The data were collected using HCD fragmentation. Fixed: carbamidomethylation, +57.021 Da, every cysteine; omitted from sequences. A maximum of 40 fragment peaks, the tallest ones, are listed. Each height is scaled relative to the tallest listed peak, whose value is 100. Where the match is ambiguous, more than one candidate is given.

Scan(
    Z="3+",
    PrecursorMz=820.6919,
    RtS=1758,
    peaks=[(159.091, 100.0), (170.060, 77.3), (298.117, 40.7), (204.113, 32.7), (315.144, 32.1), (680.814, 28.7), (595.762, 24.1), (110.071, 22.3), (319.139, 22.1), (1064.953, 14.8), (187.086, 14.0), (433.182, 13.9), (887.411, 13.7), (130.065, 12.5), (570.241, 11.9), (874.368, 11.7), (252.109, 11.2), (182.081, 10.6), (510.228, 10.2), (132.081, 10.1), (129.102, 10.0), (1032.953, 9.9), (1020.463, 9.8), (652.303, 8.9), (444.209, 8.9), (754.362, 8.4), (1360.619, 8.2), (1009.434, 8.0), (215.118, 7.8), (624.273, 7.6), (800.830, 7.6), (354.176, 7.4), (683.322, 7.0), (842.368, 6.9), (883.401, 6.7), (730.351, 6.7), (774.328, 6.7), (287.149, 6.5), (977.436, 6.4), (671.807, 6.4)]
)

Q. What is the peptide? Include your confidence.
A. {"WQQGNVFSCSVM(+15.99)HEALHNHY": 0.99}

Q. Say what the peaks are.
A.
159.091 imm. W
298.117 b2-NH3
315.144 b2
110.071 imm. H
319.139 y2
1064.953 y18-NH3^2
433.182 y3
570.241 y4
874.368 y14^2
252.109 internal HN
182.081 y1
1020.463 y8
754.362 y6
1009.434 y17^2
800.830 y13^2
683.322 y5
842.368 y14-CH4SO^2
883.401 y7
287.149 a2
977.436 y17-CH4SO^2

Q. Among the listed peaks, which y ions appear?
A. y1, y2, y3, y4, y5, y6, y7, y8, y13, y14 and y17.